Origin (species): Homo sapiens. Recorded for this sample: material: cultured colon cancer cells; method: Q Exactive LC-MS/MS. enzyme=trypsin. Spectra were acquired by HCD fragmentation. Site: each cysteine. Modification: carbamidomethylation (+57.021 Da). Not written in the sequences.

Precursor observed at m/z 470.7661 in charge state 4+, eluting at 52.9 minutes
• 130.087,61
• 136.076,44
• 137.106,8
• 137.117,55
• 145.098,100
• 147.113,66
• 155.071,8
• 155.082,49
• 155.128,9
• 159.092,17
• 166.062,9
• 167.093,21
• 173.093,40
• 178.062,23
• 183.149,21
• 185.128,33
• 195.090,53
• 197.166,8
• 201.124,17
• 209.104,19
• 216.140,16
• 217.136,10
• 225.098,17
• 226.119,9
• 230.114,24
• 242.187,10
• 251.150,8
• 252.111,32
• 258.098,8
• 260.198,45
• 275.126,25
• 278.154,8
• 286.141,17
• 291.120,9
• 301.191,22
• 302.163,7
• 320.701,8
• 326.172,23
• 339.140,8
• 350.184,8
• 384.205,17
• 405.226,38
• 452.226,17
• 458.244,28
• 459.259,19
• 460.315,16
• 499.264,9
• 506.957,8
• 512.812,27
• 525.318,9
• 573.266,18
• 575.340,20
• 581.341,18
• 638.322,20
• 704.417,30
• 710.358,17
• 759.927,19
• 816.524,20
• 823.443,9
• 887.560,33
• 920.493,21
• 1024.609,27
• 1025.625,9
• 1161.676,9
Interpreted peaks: 147.113 is y1 +K, 260.198 is y2 +L, 460.315 is y4 +SI, 575.340 is y5 +D, 816.524 is y7 +LK, 887.560 is y8 +A, 1024.609 is y9 +H, 512.812 is y9++, 1161.676 is y10 +H, 581.341 is y10++, 704.417 is y12++ +FV, 173.093 is b2 +AT, 130.087 is y1-NH3, 242.187 is y2-H2O, 759.927 is y13-NH3++, 155.082 is b2-H2O, 226.119 is b3-H2O, 145.098 is a2, 185.128 is int. AL, 201.124 is int. SI, 209.104 is int. HA, 230.114 is int. TQ, 275.126 is int. HH, 384.205 is int. FVH
First choice: ATATQFVHHALKDSILK [99%]
Modified residues: none
Elemental formula: C85H138N24O24
Precursor error: +2.0 ppm
Matched intensity: 51%
Precursor neutral mass: 1879.035 Da